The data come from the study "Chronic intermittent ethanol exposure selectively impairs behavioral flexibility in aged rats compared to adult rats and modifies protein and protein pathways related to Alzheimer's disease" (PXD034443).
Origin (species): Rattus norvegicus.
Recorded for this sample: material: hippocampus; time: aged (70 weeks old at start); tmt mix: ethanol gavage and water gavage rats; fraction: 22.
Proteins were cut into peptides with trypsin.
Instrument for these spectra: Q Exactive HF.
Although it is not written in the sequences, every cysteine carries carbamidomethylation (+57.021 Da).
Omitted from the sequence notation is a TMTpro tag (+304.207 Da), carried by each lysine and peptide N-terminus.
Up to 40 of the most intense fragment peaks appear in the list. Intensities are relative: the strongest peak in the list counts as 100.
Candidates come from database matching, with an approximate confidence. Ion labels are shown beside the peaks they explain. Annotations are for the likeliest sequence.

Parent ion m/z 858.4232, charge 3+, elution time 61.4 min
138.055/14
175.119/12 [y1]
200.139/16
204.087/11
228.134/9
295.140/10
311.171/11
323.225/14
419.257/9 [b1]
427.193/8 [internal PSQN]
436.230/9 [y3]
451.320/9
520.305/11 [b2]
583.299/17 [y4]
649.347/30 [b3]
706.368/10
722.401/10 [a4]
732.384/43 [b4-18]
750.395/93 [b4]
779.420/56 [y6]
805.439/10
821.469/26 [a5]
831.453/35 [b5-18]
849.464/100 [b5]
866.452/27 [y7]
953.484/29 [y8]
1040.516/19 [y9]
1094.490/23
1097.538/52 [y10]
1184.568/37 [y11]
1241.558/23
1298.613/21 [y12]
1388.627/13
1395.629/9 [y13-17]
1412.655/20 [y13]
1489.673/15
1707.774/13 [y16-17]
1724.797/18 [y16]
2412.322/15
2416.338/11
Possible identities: {"NTETVPSQNNSGSSSPVFNFR": 0.99}
Mods: only the fixed ones | Chemical formula: C103[13C]7H170N30[15N]2O39 | Precursor mass error: -0.0 ppm | Share of listed intensity explained: 77% | Bonds covered: 16 of 20 | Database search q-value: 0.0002 | Source protein: Calmodulin regulated spectrin-associated protein family, member 3 (Camsap3, A0A8I6AHT4) | Species: Rattus norvegicus | Neutral mass: 2572.248 Da